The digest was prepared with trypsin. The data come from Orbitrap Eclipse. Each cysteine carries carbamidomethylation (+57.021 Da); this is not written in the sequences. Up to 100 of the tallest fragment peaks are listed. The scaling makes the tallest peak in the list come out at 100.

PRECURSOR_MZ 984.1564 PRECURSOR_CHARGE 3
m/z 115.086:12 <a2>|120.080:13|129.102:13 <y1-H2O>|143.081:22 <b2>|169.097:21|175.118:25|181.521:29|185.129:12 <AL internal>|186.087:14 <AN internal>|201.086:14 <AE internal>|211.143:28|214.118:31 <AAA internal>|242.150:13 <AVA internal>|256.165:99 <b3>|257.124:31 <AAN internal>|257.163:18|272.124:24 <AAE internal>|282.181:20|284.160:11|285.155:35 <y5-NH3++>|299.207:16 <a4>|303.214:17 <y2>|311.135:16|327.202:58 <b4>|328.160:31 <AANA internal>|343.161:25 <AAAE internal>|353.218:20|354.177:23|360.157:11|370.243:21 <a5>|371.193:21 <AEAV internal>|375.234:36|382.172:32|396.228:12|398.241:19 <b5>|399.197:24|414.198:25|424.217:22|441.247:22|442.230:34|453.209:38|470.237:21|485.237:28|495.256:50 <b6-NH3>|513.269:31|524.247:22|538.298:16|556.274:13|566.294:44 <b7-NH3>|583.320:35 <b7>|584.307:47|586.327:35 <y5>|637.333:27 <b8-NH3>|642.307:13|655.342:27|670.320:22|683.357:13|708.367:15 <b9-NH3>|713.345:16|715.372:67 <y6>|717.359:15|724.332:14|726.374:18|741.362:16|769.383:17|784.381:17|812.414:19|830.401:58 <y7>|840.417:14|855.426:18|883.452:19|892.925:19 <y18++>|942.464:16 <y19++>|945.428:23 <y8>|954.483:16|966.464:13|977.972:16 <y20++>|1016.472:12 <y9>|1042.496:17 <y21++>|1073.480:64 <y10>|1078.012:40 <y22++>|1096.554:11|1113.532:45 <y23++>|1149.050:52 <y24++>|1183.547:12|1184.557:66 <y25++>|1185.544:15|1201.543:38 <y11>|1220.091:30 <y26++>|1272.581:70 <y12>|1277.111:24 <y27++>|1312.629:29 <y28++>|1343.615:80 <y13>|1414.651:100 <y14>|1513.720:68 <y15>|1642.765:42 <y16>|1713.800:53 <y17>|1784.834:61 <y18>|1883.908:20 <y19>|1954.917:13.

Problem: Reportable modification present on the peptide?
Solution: Negative.

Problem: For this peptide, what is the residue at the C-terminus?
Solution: K = lysine.

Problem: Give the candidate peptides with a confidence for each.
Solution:
1) AALAANAAAAAEAVAAEVAAAQGADDEGPERK - 99%

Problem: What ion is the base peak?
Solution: Assignment for m/z 1414.651: y14, i.e. the last 14 residues (AAAQGADDEGPERK), charge 1+.

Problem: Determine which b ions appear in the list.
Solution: b2, b3, b4, b5 and b7.

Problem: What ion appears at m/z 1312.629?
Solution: You are looking at y28++ at m/z 1312.629, which corresponds to the last 28 residues (ANAAAAAEAVAAEVAAAQGADDEGPERK), charge 2+.

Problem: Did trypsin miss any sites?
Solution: Cleavage was missed after R31, for a total of 1.